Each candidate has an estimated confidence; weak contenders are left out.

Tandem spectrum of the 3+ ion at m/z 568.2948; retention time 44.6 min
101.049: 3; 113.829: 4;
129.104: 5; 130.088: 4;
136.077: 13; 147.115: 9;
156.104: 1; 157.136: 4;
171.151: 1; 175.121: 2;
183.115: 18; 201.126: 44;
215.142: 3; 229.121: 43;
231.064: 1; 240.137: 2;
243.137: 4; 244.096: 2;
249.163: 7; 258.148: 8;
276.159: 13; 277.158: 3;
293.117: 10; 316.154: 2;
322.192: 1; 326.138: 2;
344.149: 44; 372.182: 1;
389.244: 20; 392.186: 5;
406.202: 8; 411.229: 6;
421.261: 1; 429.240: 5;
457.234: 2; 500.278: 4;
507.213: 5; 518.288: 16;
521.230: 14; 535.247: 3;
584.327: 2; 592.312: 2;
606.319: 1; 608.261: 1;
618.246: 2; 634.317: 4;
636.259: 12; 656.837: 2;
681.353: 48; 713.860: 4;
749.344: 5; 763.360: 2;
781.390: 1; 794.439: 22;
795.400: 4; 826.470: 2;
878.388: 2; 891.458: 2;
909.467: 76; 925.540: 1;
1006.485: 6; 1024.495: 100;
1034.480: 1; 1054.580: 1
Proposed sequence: IYNEEEVNKYFVR
Match probability: 90%
Mods: none; Calculated mass: 1701.8362 Da; Precursor error: +15.4 ppm; Matched intensity: 7%; Bond coverage: 10 of 12; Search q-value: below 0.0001; Protein match: Glucose-6-phosphate 1-dehydrogenase (zwf, A0AB35FZT4); Protein's organism: Leuconostoc gelidum
Explained peaks: 136.077: imm(Y) | 249.163: a2+ | 713.860: y11++ | 795.400: y12++ | 277.158: b2+ | 584.327: y4+ | 826.470: y6+ | 175.121: y1+ | 656.837: y10++ | 592.312: y9++ | 925.540: y7+ | 421.261: y3+ | 1054.580: y8+
Further peaks fit a co-eluting peptide: IDDLYEIEK (2+), giving 147.115: y1+ | 229.121: b2+ | 276.159: y2+ | 344.149: b3+ | 389.244: y3+ | 457.234: b4+ | 518.288: y4+ | 681.353: y5+ | 749.344: b6+ | 794.439: y6+ | 909.467: y7+ | 1024.495: y8+

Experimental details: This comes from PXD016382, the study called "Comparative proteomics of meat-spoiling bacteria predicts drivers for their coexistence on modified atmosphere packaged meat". Sample conditions: material: bacterial cells; medium: meat simulation medium; time: exponential growth phase. Digested with trypsin. The measurements used Q Exactive HF-X as the mass spectrometer and HCD for fragmentation.